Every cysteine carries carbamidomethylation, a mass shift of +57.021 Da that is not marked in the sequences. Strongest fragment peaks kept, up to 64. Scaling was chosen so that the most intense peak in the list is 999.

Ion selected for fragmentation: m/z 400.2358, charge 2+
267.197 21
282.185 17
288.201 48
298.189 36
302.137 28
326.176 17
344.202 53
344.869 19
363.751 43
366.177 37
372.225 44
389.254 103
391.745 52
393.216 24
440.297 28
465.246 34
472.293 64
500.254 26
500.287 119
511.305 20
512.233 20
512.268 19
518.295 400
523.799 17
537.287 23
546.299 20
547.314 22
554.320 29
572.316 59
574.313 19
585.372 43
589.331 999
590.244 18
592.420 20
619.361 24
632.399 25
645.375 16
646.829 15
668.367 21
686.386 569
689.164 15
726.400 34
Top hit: LPAETLR
How sure: 99%
PTMs: none; Calculated monoisotopic mass: 798.4600 Da; Precursor mass error: -3.6 ppm; Bond coverage: 5 of 6; Cleavage: one end was not made by the enzyme; Residues the ladder does not order: L6-R7
Interpreted peaks:
y(5)+: 589.331
y(6)+: 686.386
y(4)+: 518.295
y(4)-H2O+: 500.287
y(3)+: 389.254
y(2)+: 288.201
y(3)-NH3+: 372.225
internal-AET: 302.137
b(4)-H2O+: 393.216
y(6)-H2O+: 668.367
b(5)+: 512.268
b(3)+: 282.185

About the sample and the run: Taxonomy: Caulobacter vibrioides NA1000. Recorded for this sample: strain: NA1000; material: whole cells. Digestion: trypsin. MS used: timsTOF Pro.